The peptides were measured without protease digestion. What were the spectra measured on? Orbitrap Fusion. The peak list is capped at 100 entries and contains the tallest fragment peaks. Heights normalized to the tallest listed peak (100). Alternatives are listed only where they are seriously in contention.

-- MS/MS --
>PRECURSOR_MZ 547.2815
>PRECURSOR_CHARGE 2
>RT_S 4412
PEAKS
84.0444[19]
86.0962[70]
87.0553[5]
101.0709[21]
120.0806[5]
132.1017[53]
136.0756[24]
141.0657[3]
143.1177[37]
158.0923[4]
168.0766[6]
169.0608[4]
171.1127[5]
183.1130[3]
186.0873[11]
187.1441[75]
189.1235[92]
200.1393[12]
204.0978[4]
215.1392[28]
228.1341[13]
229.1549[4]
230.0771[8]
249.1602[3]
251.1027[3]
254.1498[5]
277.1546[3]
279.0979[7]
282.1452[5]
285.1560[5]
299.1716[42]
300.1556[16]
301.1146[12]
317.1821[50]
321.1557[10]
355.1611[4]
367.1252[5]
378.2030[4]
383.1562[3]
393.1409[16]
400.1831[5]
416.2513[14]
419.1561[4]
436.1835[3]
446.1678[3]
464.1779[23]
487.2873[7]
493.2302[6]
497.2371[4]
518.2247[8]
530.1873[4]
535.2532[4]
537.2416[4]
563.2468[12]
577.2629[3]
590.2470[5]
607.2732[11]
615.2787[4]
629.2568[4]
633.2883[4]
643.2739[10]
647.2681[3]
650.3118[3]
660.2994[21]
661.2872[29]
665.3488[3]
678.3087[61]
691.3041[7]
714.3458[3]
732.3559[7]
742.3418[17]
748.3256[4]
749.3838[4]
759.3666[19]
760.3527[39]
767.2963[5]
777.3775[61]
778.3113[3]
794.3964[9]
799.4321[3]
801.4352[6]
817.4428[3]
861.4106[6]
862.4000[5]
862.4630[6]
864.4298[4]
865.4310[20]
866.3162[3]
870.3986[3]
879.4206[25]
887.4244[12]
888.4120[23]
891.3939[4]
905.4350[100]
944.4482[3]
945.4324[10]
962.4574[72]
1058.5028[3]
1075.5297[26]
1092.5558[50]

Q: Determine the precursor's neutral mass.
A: The expression (m/z − 1.00728) × 2 evaluates to 1092.548 Da.

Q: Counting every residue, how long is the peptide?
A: 10 amino acid residues.

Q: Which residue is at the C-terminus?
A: L/I, leucine or isoleucine.

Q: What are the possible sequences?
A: TIYDNAVQGL (prob. 99%)

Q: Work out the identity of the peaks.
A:
84.0444: imm. Q-NH3
86.0962: imm. L/I
87.0553: imm. N
101.0709: imm. Q
132.1017: y1
136.0756: imm. Y
158.0923: int NA-CO
171.1127: y2-H2O
186.0873: int NA
187.1441: a2
189.1235: y2
200.1393: int VQ-CO
215.1392: b2
228.1341: int VQ
230.0771: int DN
249.1602: int IY-CO
251.1027: int YD-CO
277.1546: int IY
279.0979: int YD
285.1560: int NAV
299.1716: y3-H2O
300.1556: y3-NH3
301.1146: int DNA
317.1821: y3
378.2030: b3
393.1409: int YDN
400.1831: int DNAV
416.2513: y4
464.1779: int YDNA
487.2873: y5
493.2302: b4
590.2470: b5-NH3
607.2732: b5
650.3118: a6
660.2994: b6-H2O
661.2872: b6-NH3
678.3087: b6
749.3838: a7
759.3666: b7-H2O
760.3527: b7-NH3
777.3775: b7
861.4106: y8-H2O
862.4000: y8-NH3
879.4206: y8
887.4244: b8-H2O
888.4120: b8-NH3
905.4350: b8
944.4482: b9-H2O
945.4324: b9-NH3
962.4574: b9

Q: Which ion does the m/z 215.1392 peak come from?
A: The signal at m/z 215.1392 corresponds to b2, namely the first 2 residues (TI), charge 1+.